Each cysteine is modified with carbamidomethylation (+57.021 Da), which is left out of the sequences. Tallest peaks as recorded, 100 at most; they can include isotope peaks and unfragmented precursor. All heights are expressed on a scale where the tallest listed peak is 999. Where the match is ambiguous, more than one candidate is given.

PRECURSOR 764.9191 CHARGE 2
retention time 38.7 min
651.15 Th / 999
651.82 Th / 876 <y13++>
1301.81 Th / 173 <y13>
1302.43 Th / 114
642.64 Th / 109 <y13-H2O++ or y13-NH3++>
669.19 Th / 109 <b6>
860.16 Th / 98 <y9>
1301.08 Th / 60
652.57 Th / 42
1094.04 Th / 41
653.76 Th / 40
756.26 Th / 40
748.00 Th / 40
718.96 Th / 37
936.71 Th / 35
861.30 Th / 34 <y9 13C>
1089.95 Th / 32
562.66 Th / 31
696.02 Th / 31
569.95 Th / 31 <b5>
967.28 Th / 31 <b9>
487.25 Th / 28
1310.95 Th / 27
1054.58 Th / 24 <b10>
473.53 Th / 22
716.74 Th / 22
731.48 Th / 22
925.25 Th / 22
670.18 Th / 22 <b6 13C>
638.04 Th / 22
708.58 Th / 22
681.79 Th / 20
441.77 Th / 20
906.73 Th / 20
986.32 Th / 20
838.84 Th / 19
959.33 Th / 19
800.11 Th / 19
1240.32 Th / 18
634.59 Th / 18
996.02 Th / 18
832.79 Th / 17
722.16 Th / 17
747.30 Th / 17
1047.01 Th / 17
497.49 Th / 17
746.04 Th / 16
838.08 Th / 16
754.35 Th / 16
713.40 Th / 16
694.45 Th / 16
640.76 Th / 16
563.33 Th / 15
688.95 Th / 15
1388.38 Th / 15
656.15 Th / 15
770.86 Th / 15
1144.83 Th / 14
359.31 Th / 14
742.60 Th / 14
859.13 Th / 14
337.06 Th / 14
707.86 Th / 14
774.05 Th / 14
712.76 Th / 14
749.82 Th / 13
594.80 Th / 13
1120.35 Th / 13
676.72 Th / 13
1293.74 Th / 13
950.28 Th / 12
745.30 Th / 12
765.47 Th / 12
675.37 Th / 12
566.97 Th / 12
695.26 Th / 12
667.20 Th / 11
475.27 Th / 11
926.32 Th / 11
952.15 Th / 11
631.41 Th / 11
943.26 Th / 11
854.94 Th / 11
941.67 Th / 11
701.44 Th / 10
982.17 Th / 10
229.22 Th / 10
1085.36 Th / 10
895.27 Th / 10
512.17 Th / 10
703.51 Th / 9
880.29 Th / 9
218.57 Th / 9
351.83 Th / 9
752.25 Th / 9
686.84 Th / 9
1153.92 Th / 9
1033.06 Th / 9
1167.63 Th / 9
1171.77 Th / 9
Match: NIPNMVGQISSGLAK
Certainty: high, 99%
Molecular formula: C65H113N19O21S | Calculated mass: 1527.8079 Da | Matched intensity: 36% | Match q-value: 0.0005 | Neutral mass: 1527.824 Da

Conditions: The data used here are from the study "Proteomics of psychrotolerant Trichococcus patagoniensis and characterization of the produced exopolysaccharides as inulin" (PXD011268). Organism: Trichococcus patagoniensis. Sample conditions: strain: DSM 18806T; material: cells; treatment: growth at 0 °C; extract: French press lysate, in-gel tryptic digest; fraction: gel slice c. Proteolytic enzyme: trypsin. The mass spectrometer used was LTQ Orbitrap, with CID as the fragmentation method. The fragment scans are low resolution (about ±0.5 m/z).